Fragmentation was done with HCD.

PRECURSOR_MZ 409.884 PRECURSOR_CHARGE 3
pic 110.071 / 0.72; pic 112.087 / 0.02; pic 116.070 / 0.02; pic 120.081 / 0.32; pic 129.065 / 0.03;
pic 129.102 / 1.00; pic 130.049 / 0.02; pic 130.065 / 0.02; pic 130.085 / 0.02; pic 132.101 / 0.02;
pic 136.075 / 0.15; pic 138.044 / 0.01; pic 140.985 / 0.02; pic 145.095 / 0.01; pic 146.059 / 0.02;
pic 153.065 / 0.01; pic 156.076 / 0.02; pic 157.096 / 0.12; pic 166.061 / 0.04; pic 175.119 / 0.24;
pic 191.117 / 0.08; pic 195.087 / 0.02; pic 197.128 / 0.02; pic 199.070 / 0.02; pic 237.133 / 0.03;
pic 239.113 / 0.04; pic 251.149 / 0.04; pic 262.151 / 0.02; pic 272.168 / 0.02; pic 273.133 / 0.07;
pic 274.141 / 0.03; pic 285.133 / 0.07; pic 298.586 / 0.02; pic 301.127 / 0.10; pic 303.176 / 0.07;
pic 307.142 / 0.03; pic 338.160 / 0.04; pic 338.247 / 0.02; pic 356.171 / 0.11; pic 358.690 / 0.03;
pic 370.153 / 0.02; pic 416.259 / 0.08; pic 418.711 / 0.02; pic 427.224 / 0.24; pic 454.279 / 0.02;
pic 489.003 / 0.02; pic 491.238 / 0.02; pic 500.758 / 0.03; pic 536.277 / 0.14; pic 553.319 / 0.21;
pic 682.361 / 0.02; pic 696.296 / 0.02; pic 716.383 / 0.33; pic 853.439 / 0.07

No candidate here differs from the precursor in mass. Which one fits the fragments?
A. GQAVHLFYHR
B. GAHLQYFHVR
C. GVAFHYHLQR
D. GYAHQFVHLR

The answer is C. Matching b and y ions: 1 for A, 2 for B, 12 for C and 1 for D.

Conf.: 0.99
Fragment matches:
- 110.07: imm(H)
- 112.09: imm(R-NH3)
- 120.08: imm(F)
- 129.10: a2
- 136.08: imm(Y)
- 157.10: b2
- 175.12: y1
- 251.15: HL internal
- 273.13: HY-CO internal
- 285.13: FH internal
- 301.13: HY internal
- 303.18: y2
- 338.16: b6++
- 356.17: AFH internal
- 358.69: y5++
- 416.26: y3
- 418.71: y6-NH3++
- 427.22: y6++
- 500.76: y7++
- 536.28: y8++
- 553.32: y4
- 716.38: y5
- 853.44: y6